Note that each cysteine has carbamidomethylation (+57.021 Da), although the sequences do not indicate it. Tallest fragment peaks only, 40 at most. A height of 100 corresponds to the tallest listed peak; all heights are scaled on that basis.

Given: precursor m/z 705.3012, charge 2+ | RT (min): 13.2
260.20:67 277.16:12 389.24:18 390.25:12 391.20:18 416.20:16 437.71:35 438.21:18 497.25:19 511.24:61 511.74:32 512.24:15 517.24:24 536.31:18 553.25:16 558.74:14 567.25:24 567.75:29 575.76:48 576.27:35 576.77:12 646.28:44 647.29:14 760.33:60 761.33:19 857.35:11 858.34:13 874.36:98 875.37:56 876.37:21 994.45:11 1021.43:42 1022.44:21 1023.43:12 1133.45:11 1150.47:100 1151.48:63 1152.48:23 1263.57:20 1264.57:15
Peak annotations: 260.20: y2 | 389.24: y3 | 536.31: y4 | 994.45: y8 | 416.20: b3 | 517.24: b4 | 646.28: b5 | 760.33: b6 | 874.36: b7 | 437.71: b7++ | 1021.43: b8 | 511.24: b8++ | 1150.47: b9 | 575.76: b9++ | 1263.57: b10 | 857.35: b7-NH3 | 1133.45: b9-NH3 | 647.29: b5 13C | 761.33: b6 13C | 875.37: b7 13C | 1022.44: b8 13C | 1151.48: b9 13C | 1264.57: b10 13C
Peptide matches: {"HYDTENNFEIQ": 0.99}
Modified residues: none | Monoisotopic mass: 1408.5895 Da | Error: -1.2 ppm | Bond coverage: 8 of 10 | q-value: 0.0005 | From protein: Copper transport protein CTR1 (CTR1, P49573) | Residues: 205-215 | Protein's organism: Saccharomyces cerevisiae | Measured neutral mass: 1408.588 Da | Termini: one end was not made by the enzyme | Residues the ladder does not order: H1-D3

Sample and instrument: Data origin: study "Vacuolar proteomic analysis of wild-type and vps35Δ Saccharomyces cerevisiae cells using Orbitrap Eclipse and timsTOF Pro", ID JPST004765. The sample was prepared from Saccharomyces cerevisiae. Experimental condition: strain: BY4741; material: isolated vacuoles; genotype: vps35 deletion; time: stationary phase. The peptides result from digestion with trypsin. Expect fragment mass errors of up to 0.5 m/z.